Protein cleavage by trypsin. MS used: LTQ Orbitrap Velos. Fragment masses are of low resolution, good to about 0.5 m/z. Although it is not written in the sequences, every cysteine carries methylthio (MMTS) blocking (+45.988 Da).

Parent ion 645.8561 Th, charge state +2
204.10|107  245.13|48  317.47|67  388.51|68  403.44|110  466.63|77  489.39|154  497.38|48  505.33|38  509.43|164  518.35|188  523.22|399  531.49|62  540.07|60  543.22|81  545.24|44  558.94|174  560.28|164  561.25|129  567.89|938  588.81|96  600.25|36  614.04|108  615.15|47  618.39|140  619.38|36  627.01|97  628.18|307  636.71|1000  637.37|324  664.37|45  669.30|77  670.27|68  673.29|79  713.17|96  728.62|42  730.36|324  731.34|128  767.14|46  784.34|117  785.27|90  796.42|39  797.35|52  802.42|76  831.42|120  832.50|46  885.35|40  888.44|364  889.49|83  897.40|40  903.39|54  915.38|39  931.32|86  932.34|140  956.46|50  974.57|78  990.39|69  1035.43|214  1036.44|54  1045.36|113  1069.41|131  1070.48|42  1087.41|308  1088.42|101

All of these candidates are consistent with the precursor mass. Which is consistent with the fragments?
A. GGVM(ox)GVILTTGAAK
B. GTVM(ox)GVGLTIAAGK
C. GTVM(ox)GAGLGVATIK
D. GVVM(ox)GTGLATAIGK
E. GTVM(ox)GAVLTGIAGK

Result: D, GVVM(ox)GTGLATAIGK. The b and y ions that match come to 1 for A, 9 for B, 2 for C, 19 for D and 4 for E.

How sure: 99%
Fragment matches: {"y(2)": 204.10, "y(5)": 489.39, "y(11)-H2O++": 509.43, "y(11)++": 518.35, "b(6)-H2O or y(6)-NH3": 543.22, "y(12)-H2O++": 558.94, "y(6)": 560.28, "b(6)": 561.25, "y(12)++": 567.89, "b(7)-H2O": 600.25, "b(7)": 618.39, "b(7) 13C": 619.38, "precursor-H2O++": 636.71, "y(7)": 673.29, "y(8)": 730.36, "b(8)": 731.34, "b(9)-H2O": 784.34, "b(9)": 802.42, "y(9)": 831.42, "y(9) 13C": 832.50, "b(10)-H2O": 885.35, "y(10)": 888.44, "y(10) 13C": 889.49, "b(10)": 903.39, "b(11)-H2O": 956.46, "b(11)": 974.57, "y(11)": 1035.43, "y(11) 13C": 1036.44, "b(12)": 1087.41, "b(12) 13C": 1088.42}